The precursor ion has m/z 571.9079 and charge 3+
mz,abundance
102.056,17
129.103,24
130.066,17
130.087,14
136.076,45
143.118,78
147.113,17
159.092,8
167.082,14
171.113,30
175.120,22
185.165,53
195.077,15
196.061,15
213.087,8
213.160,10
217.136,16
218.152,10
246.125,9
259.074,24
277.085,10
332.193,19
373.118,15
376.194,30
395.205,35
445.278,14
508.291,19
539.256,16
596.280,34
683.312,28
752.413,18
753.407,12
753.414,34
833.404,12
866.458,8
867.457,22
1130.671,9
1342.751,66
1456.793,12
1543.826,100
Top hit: VISWYDNESGYSNR with an aluminium ion in place of three protons (+23.958 Da); the site is not settled
Match confidence: low, 40%
Alternatives: none of these [low, 60%]
Annotation: {"y1": 175.12, "y3": 376.19, "y4": 539.26, "y5": 596.28, "y6": 683.31, "b2": 213.16, "a2": 185.17, "immonium E": 102.06, "immonium Y": 136.08, "immonium W": 159.09}

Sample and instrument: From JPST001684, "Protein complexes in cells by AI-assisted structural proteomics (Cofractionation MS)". The sample derives from Bacillus subtilis subsp. subtilis str. 168. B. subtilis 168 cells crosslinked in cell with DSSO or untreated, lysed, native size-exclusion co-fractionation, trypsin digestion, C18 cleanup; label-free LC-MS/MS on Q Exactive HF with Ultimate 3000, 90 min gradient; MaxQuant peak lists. Conditions of this sample: strain: 168. Proteins were proteolysed with trypsin.